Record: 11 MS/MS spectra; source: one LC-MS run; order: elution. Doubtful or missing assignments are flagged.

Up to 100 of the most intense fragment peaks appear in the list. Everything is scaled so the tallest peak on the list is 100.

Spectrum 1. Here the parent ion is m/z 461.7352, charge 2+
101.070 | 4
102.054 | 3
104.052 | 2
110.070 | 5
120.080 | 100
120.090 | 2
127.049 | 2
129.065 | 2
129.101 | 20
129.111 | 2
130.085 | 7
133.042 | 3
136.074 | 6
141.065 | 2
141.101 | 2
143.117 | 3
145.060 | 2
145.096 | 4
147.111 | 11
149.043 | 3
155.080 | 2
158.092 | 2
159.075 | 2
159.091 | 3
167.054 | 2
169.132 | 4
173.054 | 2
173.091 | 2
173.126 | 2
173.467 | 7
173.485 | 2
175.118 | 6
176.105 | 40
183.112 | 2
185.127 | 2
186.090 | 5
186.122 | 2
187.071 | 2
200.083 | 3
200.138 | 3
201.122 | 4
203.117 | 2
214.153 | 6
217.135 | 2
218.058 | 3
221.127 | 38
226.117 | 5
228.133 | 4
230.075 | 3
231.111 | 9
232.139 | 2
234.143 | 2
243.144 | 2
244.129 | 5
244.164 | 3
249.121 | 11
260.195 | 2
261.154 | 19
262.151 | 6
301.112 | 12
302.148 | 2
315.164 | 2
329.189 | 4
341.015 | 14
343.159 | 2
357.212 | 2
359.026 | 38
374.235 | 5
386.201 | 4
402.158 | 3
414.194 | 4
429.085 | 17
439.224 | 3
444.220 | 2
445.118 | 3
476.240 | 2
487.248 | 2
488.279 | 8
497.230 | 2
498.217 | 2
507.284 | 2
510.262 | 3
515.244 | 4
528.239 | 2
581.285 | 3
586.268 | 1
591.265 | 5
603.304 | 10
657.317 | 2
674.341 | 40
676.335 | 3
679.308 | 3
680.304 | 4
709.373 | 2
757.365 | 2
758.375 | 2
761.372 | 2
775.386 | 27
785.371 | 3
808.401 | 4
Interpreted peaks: 120.080 -> Imm-F; 674.341 -> y6; 221.127 -> a2; 775.386 -> y7; 129.101 -> y1-H2O; 261.154 -> y2; 301.112 -> internal-ADN; 147.111 -> y1; 249.121 -> b2; 603.304 -> y5; 231.111 -> b2-H2O; 488.279 -> y4; 130.085 -> y1-NH3; 374.235 -> y3; 244.129 -> y2-NH3; 414.194 -> internal-ADNL; 228.133 -> internal-NL; 145.096 -> internal-TA-CO; 200.138 -> internal-NL-CO; 230.075 -> internal-DN; 402.158 -> internal-TADN; 343.159 -> internal-DNL; 155.080 -> internal-TA-H2O; 159.075 -> internal-AD-CO; 187.071 -> internal-AD; 657.317 -> y6-NH3; 173.091 -> internal-TA; 243.144 -> y2-H2O; 357.212 -> y3-NH3; 302.148 -> b3-H2O
Best candidate: FTADNLNK, confident
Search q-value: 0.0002

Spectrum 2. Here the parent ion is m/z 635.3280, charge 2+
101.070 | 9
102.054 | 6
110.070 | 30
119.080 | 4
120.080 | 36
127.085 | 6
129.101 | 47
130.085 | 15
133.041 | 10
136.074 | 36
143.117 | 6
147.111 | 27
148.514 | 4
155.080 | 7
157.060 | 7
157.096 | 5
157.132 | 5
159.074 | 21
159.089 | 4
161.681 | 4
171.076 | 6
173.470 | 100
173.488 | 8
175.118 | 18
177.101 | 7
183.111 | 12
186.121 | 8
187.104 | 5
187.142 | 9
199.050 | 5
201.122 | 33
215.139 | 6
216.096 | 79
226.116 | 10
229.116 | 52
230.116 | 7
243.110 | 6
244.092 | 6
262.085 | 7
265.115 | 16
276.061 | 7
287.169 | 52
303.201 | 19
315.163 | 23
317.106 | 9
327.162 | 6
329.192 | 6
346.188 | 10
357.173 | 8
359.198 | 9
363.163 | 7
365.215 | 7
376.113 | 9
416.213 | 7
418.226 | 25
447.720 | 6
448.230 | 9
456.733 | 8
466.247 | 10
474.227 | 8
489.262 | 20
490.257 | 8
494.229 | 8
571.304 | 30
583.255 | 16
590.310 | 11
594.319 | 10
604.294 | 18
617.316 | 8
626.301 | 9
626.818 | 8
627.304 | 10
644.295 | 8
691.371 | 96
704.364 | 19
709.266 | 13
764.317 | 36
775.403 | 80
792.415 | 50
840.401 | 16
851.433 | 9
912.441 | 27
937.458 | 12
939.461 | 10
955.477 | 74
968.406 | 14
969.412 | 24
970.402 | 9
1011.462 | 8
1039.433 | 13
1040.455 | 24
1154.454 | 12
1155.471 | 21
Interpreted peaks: 691.371 -> y7; 216.096 -> b3; 955.477 -> y9; 287.169 -> a4; 792.415 -> y8; 129.101 -> y1-H2O; 120.080 -> Imm-F; 136.074 -> Imm-Y; 201.122 -> y2-NH3; 147.111 -> y1; 315.163 -> b4; 159.074 -> b2; 130.085 -> y1-NH3; 346.188 -> y7 2+; 226.116 -> internal-PGA; 594.319 -> y6; 474.227 -> internal-PGATF; 365.215 -> y3; 327.162 -> internal-TPGA
Best candidate: TGGVYTPGATFAK, confident
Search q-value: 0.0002

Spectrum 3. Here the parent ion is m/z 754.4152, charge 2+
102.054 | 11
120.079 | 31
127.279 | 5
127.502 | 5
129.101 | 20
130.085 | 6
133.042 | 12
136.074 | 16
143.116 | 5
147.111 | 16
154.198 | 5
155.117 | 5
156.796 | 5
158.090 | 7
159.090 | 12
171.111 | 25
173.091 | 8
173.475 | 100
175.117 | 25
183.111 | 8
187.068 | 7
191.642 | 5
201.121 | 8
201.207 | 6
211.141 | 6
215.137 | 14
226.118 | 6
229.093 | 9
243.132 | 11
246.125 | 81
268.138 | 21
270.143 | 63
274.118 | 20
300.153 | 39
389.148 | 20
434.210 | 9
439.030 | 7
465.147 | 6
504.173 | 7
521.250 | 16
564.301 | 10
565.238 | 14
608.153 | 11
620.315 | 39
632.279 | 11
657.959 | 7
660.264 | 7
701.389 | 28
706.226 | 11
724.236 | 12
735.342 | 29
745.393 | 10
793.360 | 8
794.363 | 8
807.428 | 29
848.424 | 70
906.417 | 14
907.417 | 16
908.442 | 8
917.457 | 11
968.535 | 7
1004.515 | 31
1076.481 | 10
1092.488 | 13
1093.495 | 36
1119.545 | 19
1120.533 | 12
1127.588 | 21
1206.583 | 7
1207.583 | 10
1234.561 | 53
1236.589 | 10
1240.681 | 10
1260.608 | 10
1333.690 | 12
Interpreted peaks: 807.428 -> b7; 701.389 -> y6; 175.117 -> y1; 268.138 -> b2; 1127.588 -> y10; 1333.690 -> b12; 102.054 -> Imm-E; 917.457 -> y8; 564.301 -> y10 2+; 1240.681 -> y11; 158.090 -> y1-NH3
Best candidate: [-17.0265]-QRIPLTDNGLIER, fairly confident
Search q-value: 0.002
Further peaks fit a co-eluting peptide: C[+57.0215]LDDGVLDVSVC[+57.0215]R [z=2] - 274.118 -> b2; 389.148 -> b3; 434.210 -> y3; 504.173 -> b4; 620.315 -> y5; 660.264 -> b6; 735.342 -> y6; 848.424 -> y7; 1004.515 -> y9; 1234.561 -> y11

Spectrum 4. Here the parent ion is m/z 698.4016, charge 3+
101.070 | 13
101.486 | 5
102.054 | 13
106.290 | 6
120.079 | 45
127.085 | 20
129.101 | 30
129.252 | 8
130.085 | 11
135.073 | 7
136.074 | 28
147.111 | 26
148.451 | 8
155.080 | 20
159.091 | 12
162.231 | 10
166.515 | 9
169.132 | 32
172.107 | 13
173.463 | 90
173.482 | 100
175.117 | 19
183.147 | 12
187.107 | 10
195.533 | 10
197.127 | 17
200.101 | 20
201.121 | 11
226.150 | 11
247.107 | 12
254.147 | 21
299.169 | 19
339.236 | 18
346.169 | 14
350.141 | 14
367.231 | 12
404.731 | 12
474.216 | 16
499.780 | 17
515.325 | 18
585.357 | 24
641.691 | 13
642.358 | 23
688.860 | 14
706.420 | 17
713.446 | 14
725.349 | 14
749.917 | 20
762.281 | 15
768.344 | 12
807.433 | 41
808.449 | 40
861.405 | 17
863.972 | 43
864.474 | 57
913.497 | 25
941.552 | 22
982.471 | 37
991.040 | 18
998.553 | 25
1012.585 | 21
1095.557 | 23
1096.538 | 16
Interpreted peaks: 864.474 -> y16 2+ isotope; 863.972 -> y16 2+; 807.433 -> y15 2+; 129.101 -> y1-H2O; 147.111 -> y1; 913.497 -> y17 2+; 585.357 -> y5; 941.552 -> y8; 1012.585 -> y9; 749.917 -> y14 2+; 339.236 -> a4; 713.446 -> y6; 102.054 -> Imm-E; 101.070 -> Imm-Q; 641.691 -> y18 3+; 367.231 -> b4; 130.085 -> y1-NH3
Best candidate: IGPVLDSSALQAEVKPVLEK, fairly confident
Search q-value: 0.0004

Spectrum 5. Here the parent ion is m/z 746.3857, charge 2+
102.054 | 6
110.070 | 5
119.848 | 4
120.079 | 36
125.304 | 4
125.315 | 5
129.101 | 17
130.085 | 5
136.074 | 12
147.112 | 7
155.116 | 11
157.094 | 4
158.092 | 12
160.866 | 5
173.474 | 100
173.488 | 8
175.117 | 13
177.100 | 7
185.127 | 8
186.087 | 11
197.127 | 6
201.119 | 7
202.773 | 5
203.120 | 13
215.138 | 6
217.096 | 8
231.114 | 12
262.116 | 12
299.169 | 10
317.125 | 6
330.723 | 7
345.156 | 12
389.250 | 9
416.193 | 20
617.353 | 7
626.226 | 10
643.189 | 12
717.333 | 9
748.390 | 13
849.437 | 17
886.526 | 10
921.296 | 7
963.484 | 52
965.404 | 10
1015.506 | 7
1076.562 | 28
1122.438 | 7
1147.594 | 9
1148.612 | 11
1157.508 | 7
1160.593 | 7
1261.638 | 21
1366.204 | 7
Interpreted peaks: 963.484 -> y8; 1076.562 -> y9; 1261.638 -> y11; 416.193 -> b4; 849.437 -> y7; 203.120 -> a2; 748.390 -> y6; 175.117 -> y1; 345.156 -> b3; 158.092 -> y1-NH3; 231.114 -> b2; 299.169 -> internal-NAI; 1147.594 -> y10; 389.250 -> y3; 617.353 -> y5; 317.125 -> internal-MNA; 102.054 -> Imm-E
Best candidate: VMNAINTMVETLR, confident
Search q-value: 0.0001

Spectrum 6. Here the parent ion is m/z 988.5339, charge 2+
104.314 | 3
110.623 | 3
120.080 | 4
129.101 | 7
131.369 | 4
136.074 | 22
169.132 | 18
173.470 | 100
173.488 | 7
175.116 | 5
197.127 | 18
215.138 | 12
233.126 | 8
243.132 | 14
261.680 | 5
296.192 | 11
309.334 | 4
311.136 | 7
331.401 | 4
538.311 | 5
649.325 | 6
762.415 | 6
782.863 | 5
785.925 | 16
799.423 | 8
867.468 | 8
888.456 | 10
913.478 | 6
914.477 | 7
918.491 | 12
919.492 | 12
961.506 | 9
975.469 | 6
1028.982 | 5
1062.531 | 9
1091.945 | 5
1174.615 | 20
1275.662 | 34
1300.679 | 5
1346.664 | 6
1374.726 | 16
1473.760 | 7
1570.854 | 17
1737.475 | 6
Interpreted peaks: 1275.662 -> y12; 136.074 -> Imm-Y; 1174.615 -> y11; 1570.854 -> y15; 1374.726 -> y13; 785.925 -> y15 2+; 243.132 -> b2; 215.138 -> a2; 296.192 -> internal-PVV; 961.506 -> y8; 867.468 -> y16 2+; 129.101 -> y1-H2O; 1346.664 -> b13
Best candidate: ELYPVVTGGVTETQELLK, fairly confident
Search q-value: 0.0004

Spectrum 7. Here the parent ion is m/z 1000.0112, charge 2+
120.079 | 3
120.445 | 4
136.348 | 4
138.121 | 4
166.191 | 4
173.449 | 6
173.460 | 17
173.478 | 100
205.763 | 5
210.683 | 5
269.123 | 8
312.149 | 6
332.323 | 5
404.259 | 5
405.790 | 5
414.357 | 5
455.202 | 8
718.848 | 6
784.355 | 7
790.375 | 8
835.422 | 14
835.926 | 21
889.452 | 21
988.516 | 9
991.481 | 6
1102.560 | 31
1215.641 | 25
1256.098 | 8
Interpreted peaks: 1102.560 -> y10; 1215.641 -> y11; 835.926 -> y15 2+ isotope; 889.452 -> y8; 835.422 -> y15 2+; 988.516 -> y9; 269.123 -> internal-PGN; 790.375 -> y7; 784.355 -> b7; 991.481 -> prec-NH3 2+; 312.149 -> b3-H2O
Best candidate: ITDPGNWINVVENTGELK, fairly confident
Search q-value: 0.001

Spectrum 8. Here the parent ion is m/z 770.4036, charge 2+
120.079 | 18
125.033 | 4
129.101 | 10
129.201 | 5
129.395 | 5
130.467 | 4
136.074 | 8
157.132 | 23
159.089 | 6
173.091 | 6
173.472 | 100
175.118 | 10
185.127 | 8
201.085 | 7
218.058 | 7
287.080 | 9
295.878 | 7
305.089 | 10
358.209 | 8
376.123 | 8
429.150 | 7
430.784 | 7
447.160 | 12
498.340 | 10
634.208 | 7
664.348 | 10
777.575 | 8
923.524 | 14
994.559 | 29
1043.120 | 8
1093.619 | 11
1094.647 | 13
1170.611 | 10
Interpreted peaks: 994.559 -> y9; 120.079 -> Imm-F; 923.524 -> y8; 447.160 -> b5; 1093.619 -> y10; 305.089 -> b3; 129.101 -> y1-H2O; 287.080 -> b3-H2O; 376.123 -> b4; 218.058 -> b2; 429.150 -> b5-H2O
Best candidate: C[+57.0215]GSAAVAGFFQILAK, fairly confident
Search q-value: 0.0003

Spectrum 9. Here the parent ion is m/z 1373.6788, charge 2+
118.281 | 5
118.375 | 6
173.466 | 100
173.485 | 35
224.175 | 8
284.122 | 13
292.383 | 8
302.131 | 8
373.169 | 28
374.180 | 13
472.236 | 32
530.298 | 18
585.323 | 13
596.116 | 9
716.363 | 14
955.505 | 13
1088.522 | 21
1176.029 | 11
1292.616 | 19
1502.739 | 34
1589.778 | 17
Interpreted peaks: 1502.739 -> y14; 472.236 -> b5; 373.169 -> b4; 1088.522 -> y10; 1292.616 -> y12; 530.298 -> y4; 1589.778 -> y15; 716.363 -> y6; 585.323 -> b6; 955.505 -> b9; 284.122 -> b3-H2O; 302.131 -> b3
Best candidate: DSVAVIEQLSDSPLGFSGLDADNLQR, fairly confident
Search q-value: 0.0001

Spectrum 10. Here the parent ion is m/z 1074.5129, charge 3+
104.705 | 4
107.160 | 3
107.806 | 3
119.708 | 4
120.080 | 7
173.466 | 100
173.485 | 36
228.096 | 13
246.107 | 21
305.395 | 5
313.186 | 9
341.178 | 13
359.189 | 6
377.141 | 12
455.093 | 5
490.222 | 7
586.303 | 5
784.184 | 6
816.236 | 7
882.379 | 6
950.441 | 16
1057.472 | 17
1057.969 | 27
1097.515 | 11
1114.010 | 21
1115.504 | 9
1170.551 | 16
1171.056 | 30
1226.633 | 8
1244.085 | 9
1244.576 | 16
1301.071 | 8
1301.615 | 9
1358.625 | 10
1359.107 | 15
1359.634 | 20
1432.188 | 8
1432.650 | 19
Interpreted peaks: 1171.056 -> y21 2+ isotope; 1057.969 -> y19 2+ isotope; 246.107 -> b3; 1114.010 -> y20 2+; 1057.472 -> y19 2+; 1170.551 -> y21 2+; 950.441 -> y9; 1244.576 -> y22 2+ isotope; 341.178 -> b4-H2O; 228.096 -> b3-H2O; 377.141 -> internal-FDN; 1097.515 -> y10; 1358.625 -> y24 2+; 1244.085 -> y22 2+; 120.080 -> Imm-F; 490.222 -> internal-IFDN; 359.189 -> b4; 882.379 -> b8
Best candidate: SGTIFDNFLITDDVEEAEKFGTETWGATK, fairly confident
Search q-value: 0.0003

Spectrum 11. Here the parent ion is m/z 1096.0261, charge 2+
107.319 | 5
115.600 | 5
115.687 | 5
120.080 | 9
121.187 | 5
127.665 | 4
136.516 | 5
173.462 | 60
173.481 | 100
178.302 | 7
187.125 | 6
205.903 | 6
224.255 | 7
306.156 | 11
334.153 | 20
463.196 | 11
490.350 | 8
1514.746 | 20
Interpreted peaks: 334.153 -> b2; 1514.746 -> y13; 463.196 -> b3; 306.156 -> a2; 120.080 -> Imm-F
Best candidate: FWEVDPDIWDTINNTGLR, tentative

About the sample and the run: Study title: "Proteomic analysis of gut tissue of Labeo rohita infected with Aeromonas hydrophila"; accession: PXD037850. Species of origin: Labeo rohita. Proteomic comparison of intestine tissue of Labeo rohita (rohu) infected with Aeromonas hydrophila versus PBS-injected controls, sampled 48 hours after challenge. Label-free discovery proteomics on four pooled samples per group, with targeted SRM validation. Digestion: trypsin. Instrument = Orbitrap Fusion; fragmentation = HCD.